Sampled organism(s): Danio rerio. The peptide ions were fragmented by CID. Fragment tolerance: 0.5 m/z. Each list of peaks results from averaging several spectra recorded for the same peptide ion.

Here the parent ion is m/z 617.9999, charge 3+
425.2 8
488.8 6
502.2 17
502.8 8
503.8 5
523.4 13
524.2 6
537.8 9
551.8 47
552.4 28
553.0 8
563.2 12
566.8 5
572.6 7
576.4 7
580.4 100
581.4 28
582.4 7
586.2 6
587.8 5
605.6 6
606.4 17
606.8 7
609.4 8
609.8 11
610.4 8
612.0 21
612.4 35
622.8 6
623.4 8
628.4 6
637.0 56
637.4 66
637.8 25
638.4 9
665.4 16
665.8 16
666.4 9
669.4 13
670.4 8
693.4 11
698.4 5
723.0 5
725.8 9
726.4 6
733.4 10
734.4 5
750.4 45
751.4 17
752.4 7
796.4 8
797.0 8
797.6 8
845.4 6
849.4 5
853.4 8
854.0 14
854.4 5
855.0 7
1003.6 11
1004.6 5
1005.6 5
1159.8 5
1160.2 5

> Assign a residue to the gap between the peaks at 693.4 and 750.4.
The spacing of 57.0 matches glycine (G), whose residue mass is 57.0.

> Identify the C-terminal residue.
It is lysine (K).

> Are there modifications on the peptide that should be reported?
Negative.

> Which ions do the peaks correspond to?
y5 or b11++ at 580.4, b12++ at 637.0, b10++ at 551.8, y7 at 750.4, parent-H2O+++ at 612.4, y7 isotope at 751.4, b13++ at 665.8, y4 at 523.4, y5-NH3 at 563.2, b9 at 1003.6, y6 at 693.4, y7-NH3 at 733.4, b16++ at 853.4, b15++ at 796.4, y8++ at 425.2, y8 at 849.4, b14++ at 723.0, y7-NH3 isotope at 734.4, b9 isotope at 1004.6, b11 at 1159.8, y11++ at 566.8

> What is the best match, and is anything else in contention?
{"ALDKEYLGIVGLGDFNK": "secure"}

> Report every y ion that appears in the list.
y4, y6, y7, y8 and y11.

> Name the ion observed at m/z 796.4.
You are looking at b15++ at m/z 796.4, which corresponds to the first 15 residues (ALDKEYLGIVGLGDF), charge 2+.

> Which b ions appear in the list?
b9, b10, b11, b12, b13, b14, b15 and b16.